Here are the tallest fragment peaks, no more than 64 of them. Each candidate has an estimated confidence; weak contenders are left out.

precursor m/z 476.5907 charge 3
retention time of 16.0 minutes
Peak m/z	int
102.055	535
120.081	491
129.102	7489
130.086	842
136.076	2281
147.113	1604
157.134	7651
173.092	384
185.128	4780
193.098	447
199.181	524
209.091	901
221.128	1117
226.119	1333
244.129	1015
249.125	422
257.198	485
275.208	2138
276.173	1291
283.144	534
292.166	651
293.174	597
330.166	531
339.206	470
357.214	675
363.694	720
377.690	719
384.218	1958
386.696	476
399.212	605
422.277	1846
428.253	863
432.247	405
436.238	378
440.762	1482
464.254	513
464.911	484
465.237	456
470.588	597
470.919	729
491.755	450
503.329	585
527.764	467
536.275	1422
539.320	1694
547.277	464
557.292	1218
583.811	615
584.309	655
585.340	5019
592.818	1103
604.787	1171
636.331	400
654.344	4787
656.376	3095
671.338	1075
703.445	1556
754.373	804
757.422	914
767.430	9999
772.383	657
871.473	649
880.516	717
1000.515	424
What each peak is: 129.102 -> y1-H2O, 585.340 -> y4, 656.376 -> y5, 136.076 -> imm Y, 275.208 -> y2, 422.277 -> y3, 147.113 -> y1, 536.275 -> y9(2+), 226.119 -> b2-H2O, 557.292 -> b5, 592.818 -> y10(2+), 671.338 -> b6, 244.129 -> b2, 757.422 -> y6, 428.253 -> b4, 130.086 -> y1-NH3, 754.373 -> b7-H2O, 470.919 -> parent-NH3(3+), 377.690 -> b7-H2O(2+), 357.214 -> b3, 772.383 -> b7, 584.309 -> y10-NH3(2+), 871.473 -> y7, 583.811 -> y10-H2O(2+), 470.588 -> parent-H2O(3+), 293.174 -> y4(2+), 102.055 -> imm E, 120.081 -> imm F, 257.198 -> y2-H2O, 386.696 -> b7(2+), 339.206 -> b3-H2O, 527.764 -> y9-NH3(2+), 491.755 -> y8-H2O(2+), 1000.515 -> y8, 436.238 -> y7(2+)
Shortlist:
1) DKLAENTAYFKK (prob. 99%)
Modifications: none
Chemical formula: C65H102N16O20
Calculated mass: 1426.7456 Da
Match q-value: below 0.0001
Protein's organism: Cellulophaga lytica

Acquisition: Species listed for the study: Cellulophaga lytica and Pseudosulfitobacter pseudonitzschiae. For digestion, trypsin was used. The spectra come from Orbitrap Exploris 480, and fragmentation was by HCD.